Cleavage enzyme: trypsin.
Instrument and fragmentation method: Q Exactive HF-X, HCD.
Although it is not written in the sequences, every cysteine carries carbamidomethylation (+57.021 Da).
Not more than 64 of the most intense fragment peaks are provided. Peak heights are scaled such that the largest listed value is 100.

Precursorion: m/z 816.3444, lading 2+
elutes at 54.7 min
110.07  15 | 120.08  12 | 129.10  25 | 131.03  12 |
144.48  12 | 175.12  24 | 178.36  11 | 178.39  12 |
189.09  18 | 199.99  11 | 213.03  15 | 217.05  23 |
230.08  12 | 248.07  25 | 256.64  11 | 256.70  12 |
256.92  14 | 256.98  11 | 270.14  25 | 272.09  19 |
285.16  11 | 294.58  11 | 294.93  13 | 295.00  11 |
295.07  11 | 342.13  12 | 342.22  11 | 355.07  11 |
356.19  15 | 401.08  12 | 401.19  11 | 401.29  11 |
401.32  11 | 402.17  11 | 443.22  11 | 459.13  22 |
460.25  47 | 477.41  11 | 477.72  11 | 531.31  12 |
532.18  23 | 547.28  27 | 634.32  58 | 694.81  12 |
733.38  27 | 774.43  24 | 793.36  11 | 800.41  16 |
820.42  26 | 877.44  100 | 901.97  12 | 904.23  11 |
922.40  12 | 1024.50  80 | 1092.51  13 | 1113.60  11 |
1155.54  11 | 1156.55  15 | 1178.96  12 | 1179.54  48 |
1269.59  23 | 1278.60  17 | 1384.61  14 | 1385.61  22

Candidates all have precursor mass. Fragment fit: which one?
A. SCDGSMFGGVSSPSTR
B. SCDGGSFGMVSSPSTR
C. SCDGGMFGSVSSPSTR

The peptide is SCDGGMFGSVSSPSTR (C).

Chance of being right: 99%
Fragment matches: 175.12 = y1, 460.25 = y4, 547.28 = y5, 634.32 = y6, 733.38 = y7, 820.42 = y8, 877.44 = y9, 1024.50 = y10, 1155.54 = y11, 1269.59 = y13, 1384.61 = y14, 248.07 = b2, 443.22 = y4-NH3, 459.13 = b5-H2O, 189.09 = ST internal, 230.08 = DGG internal, 120.08 = immonium F, 1156.55 = y11 13C, 1385.61 = y14 13C